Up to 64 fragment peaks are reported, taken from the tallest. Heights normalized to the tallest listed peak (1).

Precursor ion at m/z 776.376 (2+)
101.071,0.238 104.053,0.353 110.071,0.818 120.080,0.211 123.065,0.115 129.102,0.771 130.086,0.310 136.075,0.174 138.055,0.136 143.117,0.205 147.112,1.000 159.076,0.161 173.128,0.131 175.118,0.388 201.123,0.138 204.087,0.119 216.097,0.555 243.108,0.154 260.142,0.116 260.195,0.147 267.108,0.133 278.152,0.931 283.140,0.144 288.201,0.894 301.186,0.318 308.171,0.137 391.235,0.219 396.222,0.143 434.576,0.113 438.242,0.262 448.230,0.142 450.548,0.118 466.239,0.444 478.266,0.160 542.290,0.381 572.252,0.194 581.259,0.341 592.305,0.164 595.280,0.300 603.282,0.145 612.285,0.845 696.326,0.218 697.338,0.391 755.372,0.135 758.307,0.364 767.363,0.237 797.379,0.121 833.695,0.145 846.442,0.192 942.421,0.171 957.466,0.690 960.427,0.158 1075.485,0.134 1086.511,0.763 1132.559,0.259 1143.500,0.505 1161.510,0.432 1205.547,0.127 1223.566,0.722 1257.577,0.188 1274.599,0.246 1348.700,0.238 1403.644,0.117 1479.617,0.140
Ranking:
  SAGIHETTYNSIMK (99%)
Modified residues: none
Cleavages seen: 12 of 13
Specificity: one end was not made by the enzyme
Residues the ladder does not order: S1-A2
Fragment ions: 104.053 immonium M; 110.071 immonium H; 129.102 y1-18; 130.086 y1-17; 136.075 immonium Y; 147.112 y1; 159.076 b2; 173.128 internal SI-28; 201.123 internal SI; 216.097 b3; 260.142 y2-18; 267.108 internal HE; 278.152 y2; 308.171 internal GIH; 391.235 y3; 438.242 a5; 448.230 b5-18; 466.239 b5; 478.266 y4; 572.252 b11-18^2; 581.259 b11^2; 592.305 y5; 595.280 b6; 603.282 y10-18^2; 612.285 y10^2; 696.326 b7; 697.338 y12^2; 755.372 y6; 767.363 precursor-18^2; 797.379 b8; 942.421 b9-18; 957.466 y8; 960.427 b9; 1086.511 y9; 1143.500 b11-18; 1161.510 b11; 1205.547 y10-18; 1223.566 y10; 1257.577 b12-17; 1274.599 b12

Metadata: The sample under study is from Actinia fragacea. Sample details: extract: SDT buffer protein extract, trypsin digest. The proteins were cleaved with trypsin. Instrument of acquisition: Q Exactive HF.